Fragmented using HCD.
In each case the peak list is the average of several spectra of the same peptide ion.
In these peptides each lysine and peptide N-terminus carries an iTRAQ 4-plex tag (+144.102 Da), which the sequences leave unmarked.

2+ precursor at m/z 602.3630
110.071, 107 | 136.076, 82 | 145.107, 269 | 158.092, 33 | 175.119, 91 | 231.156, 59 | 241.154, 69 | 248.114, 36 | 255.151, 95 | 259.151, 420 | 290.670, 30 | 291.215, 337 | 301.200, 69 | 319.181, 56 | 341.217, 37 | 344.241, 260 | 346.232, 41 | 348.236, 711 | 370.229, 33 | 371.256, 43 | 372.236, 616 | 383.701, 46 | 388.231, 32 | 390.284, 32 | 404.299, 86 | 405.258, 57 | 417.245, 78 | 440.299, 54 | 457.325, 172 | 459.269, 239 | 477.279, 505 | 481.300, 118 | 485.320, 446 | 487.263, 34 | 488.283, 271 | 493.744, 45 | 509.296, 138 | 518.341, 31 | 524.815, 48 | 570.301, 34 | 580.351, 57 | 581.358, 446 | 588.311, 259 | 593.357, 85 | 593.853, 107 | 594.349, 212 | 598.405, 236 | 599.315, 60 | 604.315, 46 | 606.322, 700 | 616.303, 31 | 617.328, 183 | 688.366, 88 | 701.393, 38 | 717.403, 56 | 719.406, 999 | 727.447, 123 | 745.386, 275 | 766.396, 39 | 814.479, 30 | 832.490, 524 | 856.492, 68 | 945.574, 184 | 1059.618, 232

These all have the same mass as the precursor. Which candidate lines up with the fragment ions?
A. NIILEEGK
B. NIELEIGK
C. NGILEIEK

A.

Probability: 0.99
Peak labels: 145.107 is cleaved tag, 231.156 is a1, 259.151 is b1, 291.215 is y1, 344.241 is a2, 348.236 is y2, 372.236 is b2, 457.325 is a3, 459.269 is y3-H2O, 477.279 is y3, 485.320 is b3, 588.311 is y4-H2O, 593.357 is parent-H2O^2, 593.853 is parent-NH3^2, 598.405 is b4, 606.322 is y4, 701.393 is y5-H2O, 719.406 is y5, 727.447 is b5, 814.479 is y6-H2O, 832.490 is y6, 856.492 is b6, 945.574 is y7